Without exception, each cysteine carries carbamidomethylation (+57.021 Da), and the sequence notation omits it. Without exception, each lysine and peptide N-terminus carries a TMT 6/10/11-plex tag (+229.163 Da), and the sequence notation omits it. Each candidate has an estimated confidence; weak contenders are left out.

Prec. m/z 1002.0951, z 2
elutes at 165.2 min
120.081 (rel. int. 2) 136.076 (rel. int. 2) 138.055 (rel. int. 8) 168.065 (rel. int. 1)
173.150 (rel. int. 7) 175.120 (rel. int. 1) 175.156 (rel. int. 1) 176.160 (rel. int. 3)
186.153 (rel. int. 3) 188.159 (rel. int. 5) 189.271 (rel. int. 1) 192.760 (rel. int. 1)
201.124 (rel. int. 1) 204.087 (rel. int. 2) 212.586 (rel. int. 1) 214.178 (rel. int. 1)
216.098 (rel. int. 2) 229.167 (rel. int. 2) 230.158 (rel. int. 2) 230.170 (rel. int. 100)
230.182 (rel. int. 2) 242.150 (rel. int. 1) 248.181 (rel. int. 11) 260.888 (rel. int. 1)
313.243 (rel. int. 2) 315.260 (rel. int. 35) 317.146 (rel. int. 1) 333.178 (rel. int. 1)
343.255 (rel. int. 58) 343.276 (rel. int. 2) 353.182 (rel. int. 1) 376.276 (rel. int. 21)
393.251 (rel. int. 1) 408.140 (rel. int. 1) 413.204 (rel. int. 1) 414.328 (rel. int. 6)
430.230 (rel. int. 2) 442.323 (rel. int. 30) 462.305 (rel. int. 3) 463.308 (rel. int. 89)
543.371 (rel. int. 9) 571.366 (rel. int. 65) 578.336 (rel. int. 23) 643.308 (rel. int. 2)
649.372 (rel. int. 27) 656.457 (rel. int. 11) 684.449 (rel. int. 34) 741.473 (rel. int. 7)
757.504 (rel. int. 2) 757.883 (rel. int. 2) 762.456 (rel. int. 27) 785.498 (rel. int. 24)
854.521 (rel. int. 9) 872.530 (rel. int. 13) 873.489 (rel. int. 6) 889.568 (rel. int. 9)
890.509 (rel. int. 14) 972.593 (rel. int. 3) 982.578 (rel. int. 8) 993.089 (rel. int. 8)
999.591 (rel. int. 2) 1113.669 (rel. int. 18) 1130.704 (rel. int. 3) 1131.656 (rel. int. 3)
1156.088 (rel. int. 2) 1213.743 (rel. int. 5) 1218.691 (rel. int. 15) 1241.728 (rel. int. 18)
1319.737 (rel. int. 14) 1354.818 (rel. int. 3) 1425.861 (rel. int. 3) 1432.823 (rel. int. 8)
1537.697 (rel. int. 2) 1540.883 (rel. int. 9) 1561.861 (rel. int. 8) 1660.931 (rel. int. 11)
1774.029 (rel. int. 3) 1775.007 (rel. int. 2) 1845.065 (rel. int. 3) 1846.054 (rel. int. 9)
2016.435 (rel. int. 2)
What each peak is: 376.276 (y1), 463.308 (y2), 578.336 (y3), 649.372 (y4), 762.456 (y5), 890.509 (y6), 1131.656 (y8), 1218.691 (y9), 1319.737 (y10), 1432.823 (y11), 1561.861 (y12), 1660.931 (y13), 343.255 (b1), 442.323 (b2), 571.366 (b3), 684.449 (b4), 785.498 (b5), 872.530 (b6), 1113.669 (b8), 1241.728 (b9), 1354.818 (b10), 1425.861 (b11), 1540.883 (b12), 873.489 (y6-NH3), 854.521 (b6-H2O), 982.578 (b7-H2O), 315.260 (a1), 414.328 (a2), 543.371 (a3), 656.457 (a4), 757.504 (a5), 1213.743 (a9), 993.089 (precursor-H2O++), 216.098 (int. SQ), 242.150 (int. QL), 317.146 (int. TSQ), 430.230 (int. LTSQ), 230.170 (tag ion)
Proposed sequence: IVELTSQLQLADSK [confident]
Modified residues: only the fixed ones
Monoisotopic mass: 2002.1716 Da
Bond coverage: 12 of 13
Protein: Protein phosphatase 1 regulatory subunit 21 (PPP1R21, Q6ZMI0)
Position in protein: 675-688
Measured neutral mass: 2002.176 Da

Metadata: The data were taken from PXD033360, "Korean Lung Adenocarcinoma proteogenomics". The sample was prepared from Homo sapiens. Digestion enzyme: trypsin. Instrument = Q Exactive; fragmentation = HCD.